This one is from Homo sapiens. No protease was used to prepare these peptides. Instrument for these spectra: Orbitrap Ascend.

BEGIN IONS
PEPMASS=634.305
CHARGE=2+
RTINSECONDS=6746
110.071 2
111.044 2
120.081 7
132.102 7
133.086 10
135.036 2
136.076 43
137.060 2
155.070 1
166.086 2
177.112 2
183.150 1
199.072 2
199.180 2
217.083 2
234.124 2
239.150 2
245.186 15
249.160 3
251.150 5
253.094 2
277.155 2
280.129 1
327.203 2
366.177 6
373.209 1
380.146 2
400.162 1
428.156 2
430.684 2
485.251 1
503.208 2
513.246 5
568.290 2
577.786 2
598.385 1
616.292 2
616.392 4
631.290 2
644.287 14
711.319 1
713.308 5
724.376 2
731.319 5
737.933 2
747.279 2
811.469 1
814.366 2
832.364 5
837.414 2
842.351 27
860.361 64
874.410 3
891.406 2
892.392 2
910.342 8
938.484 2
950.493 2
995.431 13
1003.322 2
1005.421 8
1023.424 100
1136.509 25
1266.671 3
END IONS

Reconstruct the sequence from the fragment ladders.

Precursor record: m/z 634.305 | charge 2+ | neutral mass 1266.595 Da.

b series read N-terminus first; origin at a proton (1.007):
b2 251.150: +250.143 = tentatively H + L/I, order unknown
b3 366.177: +115.027 = D
b4 513.246: +147.069 = F
b5 644.287: +131.041 = M
b6 731.319: +87.032 = S
b7 860.361: +129.042 = E
b8 1023.424: +163.063 = Y
b9 1136.509: +113.085 = L/I
Subtracting water and the last b ion from MH+: 113.08 = L/I

Reading, N- to C-terminus: {250.143}DFMSEYLL (unresolved stretches are given as masses). Read L as L or I.

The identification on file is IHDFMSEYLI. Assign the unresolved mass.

Gap 250.143 -> IH (250.143)
Its calculated mass is 1266.595 Da, and the precursor gives 1266.595.

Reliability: 0.99
Peak labels: 1023.424 b8; 860.361 b7; 136.076 Y immonium; 842.351 b7-H2O; 1136.509 b9; 245.186 y2; 644.287 b5; 995.431 a8; 1005.421 b8-H2O; 132.102 y1; 120.081 F immonium; 366.177 b3; 832.364 a7; 251.150 b2; 713.308 b6-H2O; 731.319 b6; 513.246 b4; 249.160 int. YL-CO; 277.155 int. YL; 253.094 int. HD; 380.146 int. SEY; 430.684 b7^2+; 110.071 H immonium; 503.208 b8-H2O^2+; 199.072 int. SE-H2O; 616.292 a5; 217.083 int. SE; 400.162 int. HDF; 485.251 a4